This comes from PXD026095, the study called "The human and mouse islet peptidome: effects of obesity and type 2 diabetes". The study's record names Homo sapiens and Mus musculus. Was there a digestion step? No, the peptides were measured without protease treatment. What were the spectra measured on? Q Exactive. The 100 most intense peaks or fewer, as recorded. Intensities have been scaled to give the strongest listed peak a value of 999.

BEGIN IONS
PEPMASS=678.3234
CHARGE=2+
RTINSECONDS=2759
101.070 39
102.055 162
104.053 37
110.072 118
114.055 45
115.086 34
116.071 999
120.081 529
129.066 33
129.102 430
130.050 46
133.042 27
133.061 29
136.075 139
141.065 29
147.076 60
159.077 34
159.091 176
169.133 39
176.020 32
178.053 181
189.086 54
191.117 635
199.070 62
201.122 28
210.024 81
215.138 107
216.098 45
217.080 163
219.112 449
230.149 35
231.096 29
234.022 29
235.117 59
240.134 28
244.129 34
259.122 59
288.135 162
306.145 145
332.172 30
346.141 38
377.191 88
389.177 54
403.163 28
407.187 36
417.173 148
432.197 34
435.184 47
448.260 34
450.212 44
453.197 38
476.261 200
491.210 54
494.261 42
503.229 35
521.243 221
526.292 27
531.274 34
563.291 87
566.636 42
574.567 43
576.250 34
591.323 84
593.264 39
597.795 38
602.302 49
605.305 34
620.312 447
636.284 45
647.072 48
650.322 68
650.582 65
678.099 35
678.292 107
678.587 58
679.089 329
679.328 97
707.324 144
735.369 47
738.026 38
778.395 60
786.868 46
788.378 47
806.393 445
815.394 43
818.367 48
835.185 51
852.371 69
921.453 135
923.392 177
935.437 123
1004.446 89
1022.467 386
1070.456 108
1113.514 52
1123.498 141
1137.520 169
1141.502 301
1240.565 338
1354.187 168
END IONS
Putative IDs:
1. AFSEWGSPHAAVP - 99%
Mods: none; Formula: C63H86N16O18; Calculated mass: 1354.6306 Da; Intensity explained: 50%; Bond coverage: 9 of 12; Source protein: Pancreatic polypeptide prohormone (PPY, P01298); Protein positions: 75-87; Species: Homo sapiens; Observed mass: 1354.632 Da; Residues the ladder does not order: A1-F2, G6-S7, H9-A10
Fragment ions:
mz,ion
102.055,Imm-E
110.072,Imm-H
116.071,y1
120.081,Imm-F
159.091,Imm-W
189.086,int SE-CO
191.117,a2
199.070,int SE-H2O
215.138,y2
217.080,int SE
219.112,b2
235.117,int PH
288.135,b3-H2O
306.145,b3
377.191,int PHAA
407.187,a4
417.173,b4-H2O
435.184,b4
476.261,int PHAAV
491.210,b9-H2O 2+
494.261,y5
591.323,y6
735.369,y8
921.453,y9
1070.456,b10
1123.498,b11-H2O
1137.520,y11
1141.502,b11
1240.565,b12